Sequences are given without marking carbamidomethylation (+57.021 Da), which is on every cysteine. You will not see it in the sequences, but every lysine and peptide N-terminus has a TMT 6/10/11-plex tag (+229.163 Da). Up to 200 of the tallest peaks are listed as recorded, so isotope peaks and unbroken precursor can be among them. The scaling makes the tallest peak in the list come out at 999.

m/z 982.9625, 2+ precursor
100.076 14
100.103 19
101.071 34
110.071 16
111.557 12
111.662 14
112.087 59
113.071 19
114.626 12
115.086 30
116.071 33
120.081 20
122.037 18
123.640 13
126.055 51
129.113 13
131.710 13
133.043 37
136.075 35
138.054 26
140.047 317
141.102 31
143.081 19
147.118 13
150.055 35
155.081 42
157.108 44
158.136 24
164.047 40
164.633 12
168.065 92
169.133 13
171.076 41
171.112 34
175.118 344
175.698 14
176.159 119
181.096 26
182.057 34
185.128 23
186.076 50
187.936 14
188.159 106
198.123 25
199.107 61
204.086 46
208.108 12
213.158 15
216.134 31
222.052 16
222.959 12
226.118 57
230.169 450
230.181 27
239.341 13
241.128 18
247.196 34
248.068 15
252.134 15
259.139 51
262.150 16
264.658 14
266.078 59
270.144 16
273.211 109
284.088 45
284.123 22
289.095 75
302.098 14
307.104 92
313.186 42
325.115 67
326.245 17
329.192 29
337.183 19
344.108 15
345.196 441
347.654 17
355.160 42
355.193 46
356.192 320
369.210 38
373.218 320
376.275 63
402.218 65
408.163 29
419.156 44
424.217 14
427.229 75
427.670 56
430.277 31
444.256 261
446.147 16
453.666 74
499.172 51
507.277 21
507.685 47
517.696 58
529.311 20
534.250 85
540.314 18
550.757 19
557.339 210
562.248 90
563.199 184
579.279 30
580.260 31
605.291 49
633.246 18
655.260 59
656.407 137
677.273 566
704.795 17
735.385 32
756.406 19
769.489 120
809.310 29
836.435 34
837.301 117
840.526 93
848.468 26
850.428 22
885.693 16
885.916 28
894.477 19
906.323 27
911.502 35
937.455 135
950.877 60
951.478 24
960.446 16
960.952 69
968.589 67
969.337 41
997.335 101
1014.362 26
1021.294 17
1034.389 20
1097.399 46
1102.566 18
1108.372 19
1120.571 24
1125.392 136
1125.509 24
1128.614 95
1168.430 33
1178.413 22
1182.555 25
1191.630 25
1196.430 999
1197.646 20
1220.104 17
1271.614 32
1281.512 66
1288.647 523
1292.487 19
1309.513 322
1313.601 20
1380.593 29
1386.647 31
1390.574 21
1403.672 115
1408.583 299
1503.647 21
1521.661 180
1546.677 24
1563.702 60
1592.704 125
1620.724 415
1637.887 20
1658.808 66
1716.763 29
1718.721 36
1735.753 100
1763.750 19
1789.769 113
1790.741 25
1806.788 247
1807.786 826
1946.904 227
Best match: N(deam)GCDCCQALVLAPTR [99%]
Formula: C76[13C]4H134N23[15N]O27S3
Theoretical neutral mass: 1963.9117 Da
Error: -0.6 ppm
Protein match: RNA helicase (NEMVEDRAFT_v1g236625, A7RTJ5)
Residues: 103-117
Organism: Nematostella vectensis
Observed mass: 1963.910 Da
Explained peaks: 175.12: y1; 373.22: y3; 444.26: y4; 557.34: y5; 656.41: y6; 769.49: y7; 840.53: y8; 968.59: y9; 1128.61: y10; 1288.65: y11; 1403.67: y12; 1563.70: y13; 1620.72: y14; 345.20: b1; 402.22: b2; 562.25: b3; 677.27: b4; 837.30: b5; 997.34: b6; 1125.39: b7; 1196.43: b8; 1309.51: b9; 1408.58: b10; 1521.66: b11; 1592.70: b12; 157.11: y1-H2O; 259.14: y2-NH3; 356.19: y3-NH3; 427.23: y4-NH3; 540.31: y5-NH3; 1271.61: y11-NH3; 1386.65: y12-NH3; 1546.68: y13-NH3; 1108.37: b7-NH3; 1178.41: b8-H2O; 1292.49: b9-NH3; 1390.57: b10-H2O; 1503.65: b11-H2O; 534.25: a3; 809.31: a5; 969.34: a6; 1097.40: a7; 1168.43: a8; 1281.51: a9; 1380.59: a10; 171.11: int(PT-CO); 181.10: int(PT-H2O); 185.13: int(AL); 199.11: int(PT); 213.16: int(LV); 252.13: int(APT-H2O); 270.14: int(APT); 289.10: int(CQ); 313.19: int(QAL); 326.25: int(LVL); 101.07: immonium Q; 112.09: immonium R-NH3; 129.11: immonium R; 133.04: immonium C(cam); 230.17: whole tag

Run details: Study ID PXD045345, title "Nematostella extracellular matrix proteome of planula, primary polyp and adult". This sample is of Nematostella vectensis origin. The proteins were cleaved with trypsin. The peptides were measured on Q Exactive.